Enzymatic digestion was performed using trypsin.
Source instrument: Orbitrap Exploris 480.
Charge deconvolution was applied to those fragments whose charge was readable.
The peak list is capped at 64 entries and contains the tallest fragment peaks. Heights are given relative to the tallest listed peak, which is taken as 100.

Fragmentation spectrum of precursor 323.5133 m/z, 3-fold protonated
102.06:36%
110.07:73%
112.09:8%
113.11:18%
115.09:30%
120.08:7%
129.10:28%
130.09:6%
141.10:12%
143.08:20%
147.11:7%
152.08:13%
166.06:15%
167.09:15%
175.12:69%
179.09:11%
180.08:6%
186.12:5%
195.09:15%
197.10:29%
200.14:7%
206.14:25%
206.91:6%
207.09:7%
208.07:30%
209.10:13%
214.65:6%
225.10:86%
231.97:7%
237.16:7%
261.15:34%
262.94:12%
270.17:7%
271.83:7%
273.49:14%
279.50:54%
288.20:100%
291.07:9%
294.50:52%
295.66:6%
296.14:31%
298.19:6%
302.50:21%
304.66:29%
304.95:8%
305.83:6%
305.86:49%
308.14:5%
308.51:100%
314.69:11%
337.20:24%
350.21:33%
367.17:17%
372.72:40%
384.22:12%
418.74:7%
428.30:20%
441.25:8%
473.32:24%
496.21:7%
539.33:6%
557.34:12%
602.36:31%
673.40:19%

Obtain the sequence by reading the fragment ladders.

Precursor m/z 323.5133, charge 3+, neutral mass 967.518 Da.

y series, read from the C-terminus, starting from water plus a proton (19.018):
y1 175.12: +156.10 = R
y2 288.20: +113.08 = L/I
y3 473.32: +185.12 = K(+57.02)
y4 602.36: +129.04 = E
y5 673.40: +71.04 = A
Subtracting the last y ion from MH+: 295.13 = a gap, not read here

b ladder (N-terminus first), start = proton (1.007):
b2 225.10: +224.09 = a gap that fits H + S (order open)
b3 296.14: +71.04 = A
b4 367.17: +71.03 = A
b5 496.21: +129.04 = E
Final b -> MH+ less water: 454.30 = a gap, not read here

What the steps support is [224.09]AAEK[Carbamidomethyl]LR; they leave the rest open. Leu and Ile weigh the same, so both are written L.

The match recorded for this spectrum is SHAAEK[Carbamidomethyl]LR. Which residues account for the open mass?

224.09 = SH (calculated 224.091)
The peptide's calculated mass is 967.520 Da.

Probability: 0.90
Ions assigned:
102.06: imm E
110.07: imm H
112.09: imm R-NH3
175.12: y1
197.10: a2
207.09: b2-H2O
225.10: b2
237.16: y3++
288.20: y2
294.50: y7+++
296.14: b3
337.20: y5++
367.17: b4
372.72: y6++
441.25: y7++
473.32: y3
496.21: b5
602.36: y4
673.40: y5